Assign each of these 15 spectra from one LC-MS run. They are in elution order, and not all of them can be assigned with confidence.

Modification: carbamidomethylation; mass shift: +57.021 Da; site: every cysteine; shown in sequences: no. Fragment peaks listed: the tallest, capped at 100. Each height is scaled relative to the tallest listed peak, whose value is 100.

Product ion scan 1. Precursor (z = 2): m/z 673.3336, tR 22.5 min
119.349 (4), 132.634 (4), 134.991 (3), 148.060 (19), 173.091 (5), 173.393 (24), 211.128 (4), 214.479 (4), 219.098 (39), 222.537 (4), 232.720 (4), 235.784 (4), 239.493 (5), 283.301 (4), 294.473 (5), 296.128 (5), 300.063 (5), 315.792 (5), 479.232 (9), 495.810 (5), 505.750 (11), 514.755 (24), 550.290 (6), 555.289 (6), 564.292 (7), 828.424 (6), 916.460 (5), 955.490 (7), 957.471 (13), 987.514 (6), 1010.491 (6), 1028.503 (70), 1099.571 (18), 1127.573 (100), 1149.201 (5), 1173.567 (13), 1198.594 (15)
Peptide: no peptide assigned
Precursor neutral mass: 1344.653 Da

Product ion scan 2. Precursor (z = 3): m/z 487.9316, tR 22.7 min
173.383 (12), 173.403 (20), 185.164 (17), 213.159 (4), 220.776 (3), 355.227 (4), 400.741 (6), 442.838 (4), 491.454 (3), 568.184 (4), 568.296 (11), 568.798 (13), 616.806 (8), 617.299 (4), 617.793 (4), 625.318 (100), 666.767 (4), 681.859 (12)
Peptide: VINGYDSIRPATR
Confidence: probable, 90%
PTMs: none; Chemical formula: C63H104N20O20; Precursor neutral mass: 1460.773 Da
Annotated peaks:
| m/z | ion |
|---|---|
| 625.318 | y(11)++ |
| 185.164 | a(2) |
| 568.798 | y(10)++ 13C |
| 681.859 | y(12)++ |
| 568.296 | y(10)++ |
| 616.806 | y(11)-NH3++ |
| 400.741 | y(7)++ |
| 213.159 | b(2) |

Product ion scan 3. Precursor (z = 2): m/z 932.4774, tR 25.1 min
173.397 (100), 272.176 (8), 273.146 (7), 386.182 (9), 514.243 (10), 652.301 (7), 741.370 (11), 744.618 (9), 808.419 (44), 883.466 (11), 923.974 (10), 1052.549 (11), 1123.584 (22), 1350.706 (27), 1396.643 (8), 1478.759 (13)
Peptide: TFHQGGIAGSDITHGLPR
Confidence: probable, 90%
PTMs: none; Chemical formula: C81H126N26O25; Precursor neutral mass: 1862.940 Da
Annotated peaks:
| m/z | ion |
|---|---|
| 808.419 | y(16)++ |
| 1350.706 | y(14) |
| 1123.584 | y(11) |
| 1478.759 | y(15) |
| 1052.549 | y(10) |
| 741.370 | b(7) |
| 514.243 | b(4) |
| 923.974 | prec-NH3++ |
| 386.182 | b(3) |
| 272.176 | y(2) |

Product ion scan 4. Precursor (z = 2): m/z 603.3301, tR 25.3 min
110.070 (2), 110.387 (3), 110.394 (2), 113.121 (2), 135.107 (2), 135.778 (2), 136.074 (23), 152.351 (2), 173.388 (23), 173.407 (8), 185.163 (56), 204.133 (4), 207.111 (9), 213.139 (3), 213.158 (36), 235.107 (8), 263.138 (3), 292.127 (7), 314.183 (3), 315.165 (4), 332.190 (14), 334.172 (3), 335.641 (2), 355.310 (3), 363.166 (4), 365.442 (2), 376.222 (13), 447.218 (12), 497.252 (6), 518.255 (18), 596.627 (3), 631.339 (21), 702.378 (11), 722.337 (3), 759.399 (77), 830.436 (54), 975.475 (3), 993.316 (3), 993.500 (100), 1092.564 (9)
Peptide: IVYAGALADQGK
Confidence: secure, 99%
PTMs: none; Chemical formula: C54H88N14O17; Precursor neutral mass: 1204.646 Da
Annotated peaks:
| m/z | ion |
|---|---|
| 993.500 | y(10) |
| 759.399 | y(8) |
| 185.163 | a(2) |
| 830.436 | y(9) |
| 213.158 | b(2) |
| 136.074 | imm. Y |
| 631.339 | y(6) |
| 518.255 | y(5) |
| 332.190 | y(3) |
| 376.222 | b(3) |
| 447.218 | y(4) |
| 702.378 | y(7) |
| 207.111 | internal YA-CO |
| 1092.564 | y(11) |
| 235.107 | internal YA |
| 292.127 | internal YAG |
| 497.252 | y(10)++ |
| 204.133 | y(2) |
| 363.166 | internal YAGA |
| 315.165 | y(3)-NH3 |
| 263.138 | internal VY |
| 975.475 | y(10)-H2O |
| 314.183 | y(3)-H2O |
| 334.172 | internal VYA |

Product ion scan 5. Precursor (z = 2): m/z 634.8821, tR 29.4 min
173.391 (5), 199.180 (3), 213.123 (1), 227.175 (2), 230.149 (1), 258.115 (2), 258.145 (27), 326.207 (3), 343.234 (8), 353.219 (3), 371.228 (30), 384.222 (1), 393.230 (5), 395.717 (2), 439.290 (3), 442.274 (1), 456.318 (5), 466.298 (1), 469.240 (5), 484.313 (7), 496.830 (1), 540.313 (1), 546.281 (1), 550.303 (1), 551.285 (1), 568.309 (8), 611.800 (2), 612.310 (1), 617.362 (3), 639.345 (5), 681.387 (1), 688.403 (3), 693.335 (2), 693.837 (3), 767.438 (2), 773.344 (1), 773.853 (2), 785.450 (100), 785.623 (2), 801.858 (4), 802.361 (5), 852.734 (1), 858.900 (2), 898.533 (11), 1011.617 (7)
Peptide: SGILIPATAQVAK
Confidence: probable, 90%
PTMs: none; Chemical formula: C57H101N15O17; Precursor neutral mass: 1267.750 Da
Annotated peaks:
| m/z | ion |
|---|---|
| 785.450 | y(8) |
| 371.228 | b(4) |
| 258.145 | b(3) |
| 898.533 | y(9) |
| 343.234 | a(4) |
| 568.309 | internal PATAQV |
| 1011.617 | y(10) |
| 484.313 | b(5) |
| 456.318 | a(5) |
| 393.230 | y(8)++ |
| 469.240 | internal PATAQ |
| 353.219 | b(4)-H2O |
| 199.180 | internal IL-CO |
| 617.362 | y(6) |
| 688.403 | y(7) |
| 767.438 | y(8)-H2O |
| 227.175 | internal IL |
| 230.149 | a(3) |
| 384.222 | y(8)-H2O++ |
| 466.298 | b(5)-H2O |

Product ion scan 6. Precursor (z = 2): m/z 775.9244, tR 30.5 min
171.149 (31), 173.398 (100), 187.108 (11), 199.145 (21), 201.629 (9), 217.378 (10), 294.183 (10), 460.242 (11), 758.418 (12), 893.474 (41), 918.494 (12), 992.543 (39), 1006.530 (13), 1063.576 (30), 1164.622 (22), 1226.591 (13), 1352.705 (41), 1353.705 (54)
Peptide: unidentified
Precursor neutral mass: 1549.834 Da

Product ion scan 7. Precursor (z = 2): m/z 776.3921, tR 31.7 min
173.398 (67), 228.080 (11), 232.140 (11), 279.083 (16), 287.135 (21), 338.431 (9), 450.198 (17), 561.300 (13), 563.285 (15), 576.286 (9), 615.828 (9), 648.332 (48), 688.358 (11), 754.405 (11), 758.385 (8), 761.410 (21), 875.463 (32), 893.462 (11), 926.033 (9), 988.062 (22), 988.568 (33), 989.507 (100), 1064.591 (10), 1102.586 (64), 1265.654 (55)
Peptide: ASQYLNNLSSELGR
Confidence: secure, 99%
PTMs: none; Chemical formula: C65H106N20O24; Precursor neutral mass: 1550.770 Da
Annotated peaks:
| m/z | ion |
|---|---|
| 989.507 | y(9) |
| 1102.586 | y(10) |
| 1265.654 | y(11) |
| 648.332 | y(6) |
| 875.463 | y(8) |
| 761.410 | y(7) |
| 287.135 | b(3) |
| 450.198 | b(4) |
| 563.285 | b(5) |
| 561.300 | y(5) |
| 688.358 | y(12)-H2O++ |
| 232.140 | y(2) |

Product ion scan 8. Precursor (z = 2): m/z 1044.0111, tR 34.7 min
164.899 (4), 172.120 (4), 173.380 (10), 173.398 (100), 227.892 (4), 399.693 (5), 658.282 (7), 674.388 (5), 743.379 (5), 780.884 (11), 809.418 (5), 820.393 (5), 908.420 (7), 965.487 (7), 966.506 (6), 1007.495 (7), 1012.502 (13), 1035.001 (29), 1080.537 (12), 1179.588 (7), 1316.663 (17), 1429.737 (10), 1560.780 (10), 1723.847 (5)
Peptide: ENDLWLHVDGAYGGAALASK
Confidence: probable, 90%
PTMs: none; Chemical formula: C93H139N25O30; Precursor neutral mass: 2086.008 Da
Annotated peaks:
| m/z | ion |
|---|---|
| 1035.001 | prec-H2O++ |
| 1316.663 | y(14) |
| 1080.537 | y(12) |
| 1429.737 | y(15) |
| 908.420 | b(7) |
| 1179.588 | y(13) |
| 965.487 | y(11) |
| 1007.495 | b(8) |
| 658.282 | b(5) |
| 674.388 | y(8) |

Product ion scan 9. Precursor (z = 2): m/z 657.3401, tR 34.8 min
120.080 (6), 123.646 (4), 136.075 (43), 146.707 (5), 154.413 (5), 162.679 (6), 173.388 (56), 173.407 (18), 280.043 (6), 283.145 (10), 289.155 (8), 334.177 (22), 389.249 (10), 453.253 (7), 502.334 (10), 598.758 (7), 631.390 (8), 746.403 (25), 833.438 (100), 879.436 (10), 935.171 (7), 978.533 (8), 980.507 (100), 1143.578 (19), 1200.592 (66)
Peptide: IGYFSDELITR
Confidence: secure, 99%
PTMs: none; Chemical formula: C60H92N14O19; Precursor neutral mass: 1312.666 Da
Annotated peaks:
| m/z | ion |
|---|---|
| 833.438 | y(7) |
| 980.507 | y(8) |
| 1200.592 | y(10) |
| 136.075 | imm. Y |
| 746.403 | y(6) |
| 334.177 | b(3) |
| 1143.578 | y(9) |
| 502.334 | y(4) |
| 389.249 | y(3) |
| 120.080 | imm. F |

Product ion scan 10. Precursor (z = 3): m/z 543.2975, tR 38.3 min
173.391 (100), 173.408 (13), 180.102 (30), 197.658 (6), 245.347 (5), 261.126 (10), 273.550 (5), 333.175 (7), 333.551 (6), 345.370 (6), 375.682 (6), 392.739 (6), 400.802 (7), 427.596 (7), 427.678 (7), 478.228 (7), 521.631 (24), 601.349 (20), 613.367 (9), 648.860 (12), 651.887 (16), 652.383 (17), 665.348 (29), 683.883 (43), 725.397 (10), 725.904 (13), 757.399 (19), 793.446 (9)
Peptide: no peptide assigned
Precursor neutral mass: 1626.871 Da

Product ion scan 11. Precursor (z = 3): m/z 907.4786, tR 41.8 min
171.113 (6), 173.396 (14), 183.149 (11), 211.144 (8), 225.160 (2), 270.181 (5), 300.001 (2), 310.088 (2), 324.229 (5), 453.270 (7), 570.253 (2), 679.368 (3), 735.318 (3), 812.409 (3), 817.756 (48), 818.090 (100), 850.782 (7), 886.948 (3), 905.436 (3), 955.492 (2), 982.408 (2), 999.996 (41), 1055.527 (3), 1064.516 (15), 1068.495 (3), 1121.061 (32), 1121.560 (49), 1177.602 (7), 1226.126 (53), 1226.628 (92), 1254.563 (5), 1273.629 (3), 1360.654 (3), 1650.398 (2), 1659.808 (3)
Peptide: GLVPILEPEIDIASPDKQAAEDMLR
Confidence: probable, 90%
PTMs: none; Chemical formula: C119H198N30O40S; Precursor neutral mass: 2719.414 Da
Annotated peaks:
| m/z | ion |
|---|---|
| 818.090 | y(22)+++ 13C |
| 1226.628 | y(22)++ 13C |
| 1226.126 | y(22)++ |
| 1121.560 | y(20)++ 13C |
| 817.756 | y(22)+++ |
| 999.996 | y(18)++ |
| 1121.061 | y(20)++ |
| 1064.516 | y(19)++ |
| 1177.602 | y(21)++ |
| 453.270 | internal PILE |
| 850.782 | y(23)+++ |
| 171.113 | b(2) |
| 270.181 | b(3) |
| 324.229 | internal PIL |
| 1273.629 | y(11) |
| 679.368 | internal PILEPE |
| 1360.654 | y(12) |
| 1659.808 | y(15) |
| 886.948 | y(16)++ |

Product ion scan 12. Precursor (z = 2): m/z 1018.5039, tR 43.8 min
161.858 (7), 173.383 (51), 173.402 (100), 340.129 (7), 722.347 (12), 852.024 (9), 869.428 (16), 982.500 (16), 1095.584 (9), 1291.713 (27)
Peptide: VAENSEDPVLIFSLEMSR
Confidence: probable, 90%
PTMs: none; Chemical formula: C88H142N22O31S; Precursor neutral mass: 2034.993 Da
Annotated peaks:
| m/z | ion |
|---|---|
| 1291.713 | y(11) |
| 982.500 | y(8) |
| 869.428 | y(7) |
| 722.347 | y(6) |
| 1095.584 | y(9) |

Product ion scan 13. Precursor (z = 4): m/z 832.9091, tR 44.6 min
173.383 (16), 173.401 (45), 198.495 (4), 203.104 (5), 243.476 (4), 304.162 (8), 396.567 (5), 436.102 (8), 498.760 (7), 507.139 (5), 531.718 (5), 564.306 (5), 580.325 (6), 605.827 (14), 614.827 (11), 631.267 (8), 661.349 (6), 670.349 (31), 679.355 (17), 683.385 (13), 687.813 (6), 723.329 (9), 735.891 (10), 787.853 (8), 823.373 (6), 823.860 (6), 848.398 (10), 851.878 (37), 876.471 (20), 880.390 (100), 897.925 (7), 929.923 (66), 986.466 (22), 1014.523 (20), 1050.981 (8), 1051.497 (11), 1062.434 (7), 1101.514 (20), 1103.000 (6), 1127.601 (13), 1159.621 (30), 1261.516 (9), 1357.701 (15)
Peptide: VRQDAITTEITEIVGGAEALAQGSHAM[+15.9949]SGDER
Confidence: probable, 90%
PTMs: oxidation on M27; Chemical formula: C136H226N42O53S; Precursor neutral mass: 3327.607 Da
Annotated peaks:
| m/z | ion |
|---|---|
| 880.390 | y(18)++ |
| 929.923 | y(19)++ |
| 851.878 | y(17)++ |
| 670.349 | b(12)-H2O++ |
| 986.466 | y(20)++ |
| 1101.514 | y(22)++ |
| 1014.523 | b(9) |
| 679.355 | b(12)++ |
| 1357.701 | b(12) |
| 605.827 | b(11)-H2O++ |
| 1127.601 | b(10) |
| 683.385 | b(6) |
| 614.827 | b(11)++ |
| 735.891 | b(13)++ |
| 1261.516 | y(12) |
| 723.329 | y(14)++ |
| 631.267 | y(12)++ |
| 304.162 | y(2) |
| 1050.981 | y(21)++ |
| 787.853 | y(15)++ |
| 498.760 | b(9)-H2O++ |
| 897.925 | y(19)-CH4SO++ |
| 1062.434 | y(10) |
| 687.813 | y(13)++ |
| 823.373 | y(16)++ |
| 531.718 | y(10)++ |
| 564.306 | b(10)++ |
| 203.104 | internal TT |

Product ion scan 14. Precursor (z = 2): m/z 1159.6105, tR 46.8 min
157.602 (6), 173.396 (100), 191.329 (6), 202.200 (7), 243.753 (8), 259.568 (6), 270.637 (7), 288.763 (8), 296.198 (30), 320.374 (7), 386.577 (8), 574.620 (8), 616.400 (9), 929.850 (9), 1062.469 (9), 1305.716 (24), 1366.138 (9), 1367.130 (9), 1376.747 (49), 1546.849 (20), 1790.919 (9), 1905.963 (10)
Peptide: ITVVDDEGIAFNDAELAALLTK
Confidence: probable, 90%
PTMs: none; Chemical formula: C103H168N24O36; Precursor neutral mass: 2317.206 Da
Annotated peaks:
| m/z | ion |
|---|---|
| 1376.747 | y(13) |
| 296.198 | b(3)-H2O |
| 1305.716 | y(12) |
| 1546.849 | y(15) |
| 1905.963 | y(18) |
| 616.400 | y(6) |
| 1790.919 | y(17) |

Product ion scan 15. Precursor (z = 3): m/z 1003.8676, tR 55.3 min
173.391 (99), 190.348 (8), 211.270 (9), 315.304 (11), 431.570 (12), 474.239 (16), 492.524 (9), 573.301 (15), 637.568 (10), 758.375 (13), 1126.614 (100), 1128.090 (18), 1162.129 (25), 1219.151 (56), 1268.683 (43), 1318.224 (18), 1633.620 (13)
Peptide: AGVM[+15.9949]VVNAPQSNIISAAEHTMALLLSLSR
Confidence: uncertain, 60%
Next best: other, uncertain, 40%
Precursor neutral mass: 3008.581 Da
Annotated peaks:
| m/z | ion |
|---|---|
| 1126.614 | y(21)++ |
| 1219.151 | y(23)++ |
| 1268.683 | y(24)++ |
| 1162.129 | y(22)++ |
| 1318.224 | y(25)++ |
| 474.239 | b(5) |
| 573.301 | b(6) |

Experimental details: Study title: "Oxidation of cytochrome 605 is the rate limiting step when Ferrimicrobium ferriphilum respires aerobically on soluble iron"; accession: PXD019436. The sample was prepared from Ferrimicrobium acidiphilum DSM 19497. The study asks which respiratory proteins let the acidophilic actinobacterium Ferrimicrobium acidiphilum oxidise extracellular ferrous iron, combining in situ absorbance kinetics on intact cells with genomic and proteomic analysis. For the proteome, a single cell pellet was digested and fractionated offline into 12 fractions, each analysed by LC-MS/MS. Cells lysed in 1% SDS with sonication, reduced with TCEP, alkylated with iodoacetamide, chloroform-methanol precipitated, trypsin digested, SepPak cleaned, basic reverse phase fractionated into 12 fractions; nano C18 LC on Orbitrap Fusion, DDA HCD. Sample conditions: run type: fraction series; strain: DSM 19497; material: cells; fraction: basic reverse phase fraction 10. Proteolytic enzyme: trypsin. MS/MS on Orbitrap Fusion, fragmentation by HCD.